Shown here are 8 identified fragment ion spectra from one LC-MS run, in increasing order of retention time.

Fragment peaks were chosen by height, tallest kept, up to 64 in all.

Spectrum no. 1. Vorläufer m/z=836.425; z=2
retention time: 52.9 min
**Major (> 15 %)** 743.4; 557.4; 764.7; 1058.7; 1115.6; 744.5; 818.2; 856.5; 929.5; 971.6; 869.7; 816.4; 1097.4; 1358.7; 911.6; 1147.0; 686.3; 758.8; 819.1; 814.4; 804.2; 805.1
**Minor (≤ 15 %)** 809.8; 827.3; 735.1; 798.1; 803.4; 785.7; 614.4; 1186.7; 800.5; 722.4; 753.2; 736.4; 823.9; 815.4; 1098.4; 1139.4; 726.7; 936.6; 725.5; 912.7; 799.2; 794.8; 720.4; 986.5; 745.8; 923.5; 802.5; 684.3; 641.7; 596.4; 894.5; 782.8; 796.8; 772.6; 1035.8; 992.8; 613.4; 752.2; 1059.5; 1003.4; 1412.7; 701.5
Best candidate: ALEGDQSDIGEPSIIK - almost certain
Fragment annotation:
557.4	y5
596.4	b6-H2O
614.4	b6
684.3	b7-NH3
701.5	b7
743.4	y7
744.5	y7 isotope
816.4	b8
856.5	y8
929.5	b9
971.6	y9
986.5	b10
1058.7	y10
1115.6	b11
1186.7	y11
1358.7	y13
1412.7	b14

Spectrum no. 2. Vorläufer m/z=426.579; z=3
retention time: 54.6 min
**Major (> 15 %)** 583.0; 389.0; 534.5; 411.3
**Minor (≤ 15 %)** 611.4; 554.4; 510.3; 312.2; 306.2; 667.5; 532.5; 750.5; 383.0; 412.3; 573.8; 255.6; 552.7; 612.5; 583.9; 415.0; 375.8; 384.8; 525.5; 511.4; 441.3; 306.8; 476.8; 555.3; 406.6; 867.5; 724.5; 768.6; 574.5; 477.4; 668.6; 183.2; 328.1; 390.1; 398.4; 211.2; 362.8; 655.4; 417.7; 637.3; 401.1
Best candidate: LPDLDITVVHR - almost certain
Fragment annotation:
255.6	y4++
306.2	y5++
312.2	y2
375.8	b7-H2O++
384.8	b7++
389.0	y10+++
411.3	y3
412.3	y3 isotope
510.3	y4
511.4	y4 isotope
525.5	y9-H2O++
534.5	y9++
554.4	b5
555.3	b5 isotope
573.8	y10-H2O++
583.0	y10++
611.4	y5
612.5	y5 isotope
667.5	b6
668.6	b6 isotope
724.5	y6
750.5	b7-H2O
867.5	b8

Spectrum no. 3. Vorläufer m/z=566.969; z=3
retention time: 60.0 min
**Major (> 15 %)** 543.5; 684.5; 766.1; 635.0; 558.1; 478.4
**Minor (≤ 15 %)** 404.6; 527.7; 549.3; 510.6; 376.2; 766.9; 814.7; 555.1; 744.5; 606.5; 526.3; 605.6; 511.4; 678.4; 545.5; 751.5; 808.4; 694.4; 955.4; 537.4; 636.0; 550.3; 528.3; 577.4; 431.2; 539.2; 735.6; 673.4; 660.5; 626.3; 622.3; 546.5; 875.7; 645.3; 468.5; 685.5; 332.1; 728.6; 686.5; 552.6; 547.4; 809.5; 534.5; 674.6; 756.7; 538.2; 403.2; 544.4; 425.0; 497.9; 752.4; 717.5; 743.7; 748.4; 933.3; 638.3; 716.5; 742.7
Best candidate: APYVDVVFGPQTLHR - almost certain
Fragment annotation:
332.1	b3
376.2	y6++
404.6	y7++
431.2	b4
478.4	y8++
526.3	y4
527.7	y9++
543.5	y14+++
635.0	y11++
645.3	b6
684.5	y12++
744.5	b7
751.5	y6
752.4	y6 isotope
766.1	y13++
808.4	y7
809.5	y7 isotope
814.7	y14++
955.4	y8

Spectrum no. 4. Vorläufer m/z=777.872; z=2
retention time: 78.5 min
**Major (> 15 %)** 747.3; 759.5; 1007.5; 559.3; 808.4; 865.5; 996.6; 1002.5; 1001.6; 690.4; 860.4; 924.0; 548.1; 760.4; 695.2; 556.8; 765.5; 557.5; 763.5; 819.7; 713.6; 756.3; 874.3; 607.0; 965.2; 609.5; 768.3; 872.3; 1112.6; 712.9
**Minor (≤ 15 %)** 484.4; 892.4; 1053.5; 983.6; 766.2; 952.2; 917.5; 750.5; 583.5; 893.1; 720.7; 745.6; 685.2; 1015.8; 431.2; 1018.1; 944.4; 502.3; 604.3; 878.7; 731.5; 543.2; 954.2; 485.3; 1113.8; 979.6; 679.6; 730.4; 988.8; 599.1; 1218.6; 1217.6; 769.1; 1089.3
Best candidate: DFDAVFLGMGAQAGR - almost certain
Fragment annotation:
431.2	y4 or b4-H2O
502.3	y5
548.1	b5
559.3	y6
690.4	y7
695.2	b6
747.3	y8
808.4	b7
860.4	y9
865.5	b8
996.6	b9
1007.5	y10
1053.5	b10

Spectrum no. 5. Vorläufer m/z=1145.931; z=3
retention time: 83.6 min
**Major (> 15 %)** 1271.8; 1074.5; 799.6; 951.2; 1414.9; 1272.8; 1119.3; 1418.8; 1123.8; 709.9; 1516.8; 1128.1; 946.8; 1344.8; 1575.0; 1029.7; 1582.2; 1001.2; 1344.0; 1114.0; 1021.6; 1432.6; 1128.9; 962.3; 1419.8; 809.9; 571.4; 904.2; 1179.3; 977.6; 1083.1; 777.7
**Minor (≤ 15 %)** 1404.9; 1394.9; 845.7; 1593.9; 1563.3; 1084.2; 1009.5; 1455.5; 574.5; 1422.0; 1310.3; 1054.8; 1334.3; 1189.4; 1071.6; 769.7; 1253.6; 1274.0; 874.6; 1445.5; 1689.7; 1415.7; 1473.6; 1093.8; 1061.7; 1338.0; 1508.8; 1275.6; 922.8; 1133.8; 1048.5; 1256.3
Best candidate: FPIGISFPAGSGLVAFGAATGVM[+15.9949]PLDM[+15.9949]PESVLVR - highly likely
Fragment annotation:
799.6	y7
809.9	b17++
845.7	b18++
922.8	b20-H2O++
946.8	y8
951.2	b21-H2O++
1009.5	b22++
1061.7	y9
1074.5	b11 or b23-H2O++
1083.1	b23++
1179.3	b25-H2O++
1271.8	y11
1272.8	y11 isotope
1310.3	b27-H2O++
1338.0	y27++
1344.0	b14
1414.9	b15
1415.7	b15 isotope
1418.8	y12
1419.8	y12 isotope
1432.6	b29++
1575.0	y14
1582.2	b32++

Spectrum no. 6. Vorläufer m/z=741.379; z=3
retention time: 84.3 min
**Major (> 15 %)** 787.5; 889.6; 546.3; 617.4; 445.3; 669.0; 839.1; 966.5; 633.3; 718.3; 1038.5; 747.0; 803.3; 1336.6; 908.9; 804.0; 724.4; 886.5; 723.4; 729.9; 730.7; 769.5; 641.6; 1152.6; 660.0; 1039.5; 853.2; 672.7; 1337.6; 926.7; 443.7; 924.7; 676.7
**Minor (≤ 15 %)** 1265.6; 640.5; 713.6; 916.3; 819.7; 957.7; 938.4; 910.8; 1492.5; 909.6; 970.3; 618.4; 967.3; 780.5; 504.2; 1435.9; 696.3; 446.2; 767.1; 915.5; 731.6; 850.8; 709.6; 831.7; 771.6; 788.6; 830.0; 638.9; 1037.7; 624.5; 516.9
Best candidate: SGETTDDFIADLAVALGTGQIK - almost certain
Fragment annotation:
445.3	y4
446.2	y4 isotope
546.3	y5
624.5	b12-H2O++
633.3	b12++
660.0	b13-H2O++
669.0	b13++
709.6	b14-H2O++
718.3	b14++
769.5	y8-H2O
787.5	y8
788.6	y8 isotope
830.0	b17-H2O++
839.1	b17++
853.2	b8
886.5	y9
889.6	b18++
908.9	b19-H2O++
915.5	y18-H2O++
924.7	y18++
938.4	a9
957.7	y10
966.5	b9
967.3	b9 isotope
1038.5	b21++
1152.6	b11
1265.6	b12
1336.6	b13
1337.6	b13 isotope

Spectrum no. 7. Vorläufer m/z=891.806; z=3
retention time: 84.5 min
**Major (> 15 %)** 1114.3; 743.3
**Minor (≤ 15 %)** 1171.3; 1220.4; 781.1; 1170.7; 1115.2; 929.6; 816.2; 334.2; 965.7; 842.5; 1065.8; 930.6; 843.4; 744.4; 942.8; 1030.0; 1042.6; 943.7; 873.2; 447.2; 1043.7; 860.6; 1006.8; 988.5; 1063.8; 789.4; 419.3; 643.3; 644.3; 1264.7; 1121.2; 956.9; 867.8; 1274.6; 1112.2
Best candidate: AYVLPAEANLMAVTHYLEALDLQK - highly likely
Fragment annotation:
334.2	b3
447.2	b4
743.3	y20+++
781.1	y21+++
965.7	y17++
1042.6	b10
1043.7	b10 isotope
1065.8	y19++
1114.3	y20++
1170.7	y21++
1220.4	y22++

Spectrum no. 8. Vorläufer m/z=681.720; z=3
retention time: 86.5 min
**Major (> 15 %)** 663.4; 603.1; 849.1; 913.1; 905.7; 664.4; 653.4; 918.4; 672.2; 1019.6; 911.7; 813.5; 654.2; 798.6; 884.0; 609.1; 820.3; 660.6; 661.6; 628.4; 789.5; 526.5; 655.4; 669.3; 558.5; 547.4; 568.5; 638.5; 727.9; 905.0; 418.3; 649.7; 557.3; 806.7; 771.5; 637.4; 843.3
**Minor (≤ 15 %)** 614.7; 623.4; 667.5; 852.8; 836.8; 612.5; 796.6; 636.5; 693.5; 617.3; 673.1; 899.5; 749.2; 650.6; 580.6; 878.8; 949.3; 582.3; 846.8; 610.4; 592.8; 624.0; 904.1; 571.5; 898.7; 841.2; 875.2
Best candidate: FAPVAAAGILLTEELEALSK - almost certain
Fragment annotation:
418.3	y4
547.4	y5
557.3	b6
623.4	y11++
628.4	b7
660.6	y6
749.2	b15++
771.5	y7-H2O
789.5	y7
813.5	b16++
849.1	b17++
905.7	b18++
911.7	b10
913.1	y18++
1019.6	y9

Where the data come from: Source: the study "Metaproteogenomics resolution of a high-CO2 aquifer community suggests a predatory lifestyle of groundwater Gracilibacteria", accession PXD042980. Metaproteogenomics of a high-CO2 cold-water geyser groundwater community enriched in Gracilibacteria, sampled over a 12-day time series. Groundwater was sequentially filtered onto 0.2-µm and 0.1-µm filters; metaproteomes were measured for a time series of 0.2-µm filters, pooled size fractions and a bulk 0.1-µm filter to infer Gracilibacteria lifestyle from expressed proteins. The proteins underwent trypsin digestion. These are CID spectra acquired on LTQ Orbitrap Elite. The fragment scans are low resolution (about ±0.5 m/z).